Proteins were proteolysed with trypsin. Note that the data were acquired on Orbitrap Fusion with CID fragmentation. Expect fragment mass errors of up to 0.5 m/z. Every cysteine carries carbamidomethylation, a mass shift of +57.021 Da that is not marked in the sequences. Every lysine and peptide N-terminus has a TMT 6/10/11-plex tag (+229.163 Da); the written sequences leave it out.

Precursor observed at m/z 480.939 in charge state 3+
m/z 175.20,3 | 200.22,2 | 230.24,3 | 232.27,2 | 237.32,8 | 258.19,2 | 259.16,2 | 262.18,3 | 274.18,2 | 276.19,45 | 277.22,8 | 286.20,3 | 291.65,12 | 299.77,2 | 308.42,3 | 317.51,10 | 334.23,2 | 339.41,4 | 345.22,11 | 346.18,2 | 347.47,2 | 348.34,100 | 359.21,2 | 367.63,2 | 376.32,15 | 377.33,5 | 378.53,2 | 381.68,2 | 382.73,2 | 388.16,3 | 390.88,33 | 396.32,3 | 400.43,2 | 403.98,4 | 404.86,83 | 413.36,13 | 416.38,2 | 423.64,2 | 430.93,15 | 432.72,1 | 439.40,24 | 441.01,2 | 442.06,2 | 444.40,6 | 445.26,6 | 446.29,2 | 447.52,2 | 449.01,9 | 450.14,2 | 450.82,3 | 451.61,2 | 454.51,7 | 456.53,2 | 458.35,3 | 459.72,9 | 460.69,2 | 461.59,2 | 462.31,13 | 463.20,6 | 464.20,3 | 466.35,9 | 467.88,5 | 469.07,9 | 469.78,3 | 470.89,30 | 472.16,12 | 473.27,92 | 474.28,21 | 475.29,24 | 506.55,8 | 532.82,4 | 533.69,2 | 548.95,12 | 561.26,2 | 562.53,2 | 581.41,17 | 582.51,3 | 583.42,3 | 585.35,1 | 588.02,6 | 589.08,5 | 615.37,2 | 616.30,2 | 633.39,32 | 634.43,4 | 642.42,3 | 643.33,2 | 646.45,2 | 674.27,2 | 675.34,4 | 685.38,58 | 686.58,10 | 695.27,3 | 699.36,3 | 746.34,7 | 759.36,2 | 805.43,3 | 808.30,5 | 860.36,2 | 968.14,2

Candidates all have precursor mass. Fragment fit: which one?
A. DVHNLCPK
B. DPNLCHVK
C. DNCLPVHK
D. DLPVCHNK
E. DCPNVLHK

A

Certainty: 99%
Matched peaks:
| m/z | ion |
|---|---|
| 291.65 | b3 2+ |
| 345.22 | b1 |
| 348.34 | b4 2+ |
| 376.32 | y1 |
| 377.33 | y1 isotope |
| 404.86 | b5 2+ |
| 416.38 | a2 |
| 430.93 | y5 2+ |
| 444.40 | b2 |
| 473.27 | y2 |
| 474.28 | y2 isotope |
| 475.29 | p-H2O 3+ |
| 548.95 | y7 2+ |
| 581.41 | b3 |
| 582.51 | b3 isotope |
| 633.39 | y3 |
| 634.43 | y3 isotope |